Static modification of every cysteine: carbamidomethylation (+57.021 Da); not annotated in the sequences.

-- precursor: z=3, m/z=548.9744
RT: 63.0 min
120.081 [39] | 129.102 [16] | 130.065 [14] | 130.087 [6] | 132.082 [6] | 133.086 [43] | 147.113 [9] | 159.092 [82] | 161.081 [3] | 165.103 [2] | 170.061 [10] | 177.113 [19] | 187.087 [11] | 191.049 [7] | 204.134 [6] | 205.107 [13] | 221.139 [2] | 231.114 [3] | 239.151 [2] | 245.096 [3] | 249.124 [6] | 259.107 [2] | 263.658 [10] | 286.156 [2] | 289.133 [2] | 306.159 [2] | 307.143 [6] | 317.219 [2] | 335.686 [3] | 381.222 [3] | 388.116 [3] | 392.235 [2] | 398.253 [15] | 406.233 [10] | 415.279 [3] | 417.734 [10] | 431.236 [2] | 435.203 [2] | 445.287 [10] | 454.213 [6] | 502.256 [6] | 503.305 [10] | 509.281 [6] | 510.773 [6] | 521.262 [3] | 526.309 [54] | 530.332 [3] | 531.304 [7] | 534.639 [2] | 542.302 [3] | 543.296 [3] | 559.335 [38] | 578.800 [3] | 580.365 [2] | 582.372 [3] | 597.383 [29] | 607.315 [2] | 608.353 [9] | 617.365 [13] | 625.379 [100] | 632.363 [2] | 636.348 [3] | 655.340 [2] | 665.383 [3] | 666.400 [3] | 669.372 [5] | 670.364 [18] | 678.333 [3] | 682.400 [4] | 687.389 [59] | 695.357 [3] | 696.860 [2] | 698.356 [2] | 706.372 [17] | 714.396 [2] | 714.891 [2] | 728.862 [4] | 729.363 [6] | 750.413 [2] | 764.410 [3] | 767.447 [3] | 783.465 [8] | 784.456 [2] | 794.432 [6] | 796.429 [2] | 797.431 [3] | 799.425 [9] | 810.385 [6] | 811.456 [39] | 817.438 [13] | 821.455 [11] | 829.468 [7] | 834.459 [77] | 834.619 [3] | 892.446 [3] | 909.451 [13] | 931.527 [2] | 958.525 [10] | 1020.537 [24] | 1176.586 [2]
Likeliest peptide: (carb)-RVVQVWFQNARAK
P(correct): 99%
Alternatives: nothing close
Calculated monoisotopic mass: 1643.9008 Da
Precursor error: +0.3 ppm
Share of listed intensity explained: 67%
Neutral mass: 1643.901 Da
Order taken from the database: R1-V3, A10-R11
Fragment assignments:
- immonium F, 120.081
- y1-H2O, 129.102
- y1-NH3, 130.087
- y1, 147.113
- immonium W, 159.092
- b4++, 263.658
- int(VW), 286.156
- y6-NH3++, 335.686
- b3-NH3, 381.222
- b3, 398.253
- b6++, 406.233
- y7++, 417.734
- y4, 445.287
- y8-NH3++, 502.256
- b4-NH3, 509.281
- y8++, 510.773
- b4, 526.309
- y5-NH3, 542.302
- precursor-NH3+++, 543.296
- y5, 559.335
- a5, 597.383
- b5-NH3, 608.353
- b5, 625.379
- y6-NH3, 670.364
- y6, 687.389
- b11++, 714.396
- y12-NH3++, 714.891
- a6, 783.465
- b6-NH3, 794.432
- b6, 811.456
- y7-NH3, 817.438
- y7, 834.459
- b7, 958.525
- y8, 1020.537

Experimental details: The sample was taken from Homo sapiens. The sample was digested using trypsin. MS2 fragmentation method: HCD.